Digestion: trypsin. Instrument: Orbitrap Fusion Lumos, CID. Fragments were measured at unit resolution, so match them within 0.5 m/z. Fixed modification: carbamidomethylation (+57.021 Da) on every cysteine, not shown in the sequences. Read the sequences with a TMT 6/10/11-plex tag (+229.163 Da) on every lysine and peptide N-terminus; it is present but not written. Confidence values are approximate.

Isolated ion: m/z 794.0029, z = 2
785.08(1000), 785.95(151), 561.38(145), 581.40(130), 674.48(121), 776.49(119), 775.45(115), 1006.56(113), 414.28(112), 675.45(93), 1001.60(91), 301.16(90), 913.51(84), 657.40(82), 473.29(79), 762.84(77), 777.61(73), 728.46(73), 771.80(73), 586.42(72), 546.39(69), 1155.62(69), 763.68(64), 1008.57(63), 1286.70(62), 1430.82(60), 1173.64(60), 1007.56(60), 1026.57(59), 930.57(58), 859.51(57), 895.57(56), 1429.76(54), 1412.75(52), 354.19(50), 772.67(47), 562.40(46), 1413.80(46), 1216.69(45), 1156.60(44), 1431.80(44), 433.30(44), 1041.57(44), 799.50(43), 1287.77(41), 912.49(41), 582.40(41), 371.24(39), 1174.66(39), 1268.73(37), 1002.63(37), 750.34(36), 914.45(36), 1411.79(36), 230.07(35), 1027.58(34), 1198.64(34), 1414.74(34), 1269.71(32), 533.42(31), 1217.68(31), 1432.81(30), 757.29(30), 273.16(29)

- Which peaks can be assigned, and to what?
  * 433.30 = y2+
* 546.39 = y3+
* 675.45 = y4+
* 859.51 = y6+
* 930.57 = y7+
* 1001.60 = y8+
* 1286.70 = y11+
* 301.16 = b1+
* 473.29 = b3+
* 586.42 = b4+
* 657.40 = b5+
* 728.46 = b6+
* 799.50 = b7+
* 1041.57 = b9+
* 913.51 = y7-NH3+
* 1268.73 = y11-H2O+
* 273.16 = a1+
* 785.08 = parent-H2O++
* 914.45 = y7-NH3+ 13C
* 1002.63 = y8+ 13C
* 1287.77 = y11+ 13C

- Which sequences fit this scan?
  ATAIAAAIELGK
Conf.: very likely
Also possible: none in contention